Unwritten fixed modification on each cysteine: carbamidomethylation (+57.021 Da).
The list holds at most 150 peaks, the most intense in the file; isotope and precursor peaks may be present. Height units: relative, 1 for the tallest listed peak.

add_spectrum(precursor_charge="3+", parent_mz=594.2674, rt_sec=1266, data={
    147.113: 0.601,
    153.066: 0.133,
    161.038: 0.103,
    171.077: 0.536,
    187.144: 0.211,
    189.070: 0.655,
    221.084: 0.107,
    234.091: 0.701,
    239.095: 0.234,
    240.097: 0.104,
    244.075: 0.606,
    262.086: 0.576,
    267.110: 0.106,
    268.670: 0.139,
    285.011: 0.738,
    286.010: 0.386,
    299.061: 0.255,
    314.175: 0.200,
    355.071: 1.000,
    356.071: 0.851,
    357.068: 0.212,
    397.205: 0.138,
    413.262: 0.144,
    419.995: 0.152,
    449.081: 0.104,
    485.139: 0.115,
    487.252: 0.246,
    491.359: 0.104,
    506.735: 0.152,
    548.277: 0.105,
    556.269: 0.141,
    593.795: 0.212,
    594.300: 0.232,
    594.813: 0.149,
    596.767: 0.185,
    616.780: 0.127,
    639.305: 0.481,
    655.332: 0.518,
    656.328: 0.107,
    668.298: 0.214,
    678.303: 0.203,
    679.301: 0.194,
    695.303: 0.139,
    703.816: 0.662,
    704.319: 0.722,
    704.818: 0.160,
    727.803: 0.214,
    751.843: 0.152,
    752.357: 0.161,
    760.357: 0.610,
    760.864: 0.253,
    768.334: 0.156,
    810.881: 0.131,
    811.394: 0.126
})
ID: CTIANRCHEGGQSYK - 99%
Molecular formula: C71H113N25O25S2
Precursor mass error: +1.3 ppm
Intensity explained: 40%
Bonds covered: 7 of 14
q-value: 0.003
Protein's organism: Equus caballus
Observed mass: 1779.780 Da
Specificity: one end was not made by the enzyme
Fragment assignments:
  704.319 y12^2 iso1
  234.091 a2
  703.816 y12^2
  760.357 y13^2
  244.075 b2-H2O
  147.113 y1
  262.086 b2
  639.305 y6
  760.864 y13^2 iso1
  727.803 b13-NH3^2
  668.298 y11^2
  704.818 y12^2 iso2
  751.843 y13-NH3^2
  695.303 y12-NH3^2
  397.205 y3
  810.881 y14^2

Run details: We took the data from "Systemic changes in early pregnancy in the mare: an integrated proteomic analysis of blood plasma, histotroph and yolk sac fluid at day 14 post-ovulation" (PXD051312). The sample was prepared from Equus caballus. The digestion used trypsin. The method of fragmentation was HCD.